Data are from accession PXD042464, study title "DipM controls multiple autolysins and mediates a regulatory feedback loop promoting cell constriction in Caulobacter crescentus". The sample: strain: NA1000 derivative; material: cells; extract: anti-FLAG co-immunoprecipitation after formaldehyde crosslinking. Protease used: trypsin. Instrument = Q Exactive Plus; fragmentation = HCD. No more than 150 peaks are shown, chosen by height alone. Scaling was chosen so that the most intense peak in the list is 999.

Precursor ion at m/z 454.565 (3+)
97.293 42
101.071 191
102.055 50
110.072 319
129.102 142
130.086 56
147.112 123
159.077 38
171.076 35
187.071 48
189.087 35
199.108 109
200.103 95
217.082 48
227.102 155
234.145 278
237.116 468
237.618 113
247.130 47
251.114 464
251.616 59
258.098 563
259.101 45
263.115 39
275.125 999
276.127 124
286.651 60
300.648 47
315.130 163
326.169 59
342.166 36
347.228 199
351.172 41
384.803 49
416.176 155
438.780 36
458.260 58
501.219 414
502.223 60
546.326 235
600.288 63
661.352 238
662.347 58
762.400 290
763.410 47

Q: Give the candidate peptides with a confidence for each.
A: HHPEVTDAQISK - 99%

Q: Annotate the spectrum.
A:
147.112: y1 +K
234.145: y2 +S
347.228: y3 +I
546.326: y5 +AQ
661.352: y6 +D
762.400: y7 +T
275.125: b2 +HH
501.219: b4 +PE
251.114: b4^2
600.288: b5 +V
300.648: b5^2
351.172: b6^2 +T
129.102: y1-18
130.086: y1-17
458.260: y4-17
342.166: b6-18^2
247.130: a2
159.077: internal DA-28
187.071: internal DA
189.087: internal TD-28
199.108: internal PE-28
200.103: internal AQ
217.082: internal TD
227.102: internal PE
315.130: internal DAQ
326.169: internal PEV
416.176: internal TDAQ
101.071: imm. Q
102.055: imm. E
110.072: imm. H
251.616: b4^2 M+1
276.127: b2 M+1
502.223: b4 M+1
763.410: y7 M+1

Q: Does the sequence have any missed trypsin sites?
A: Zero missed sites.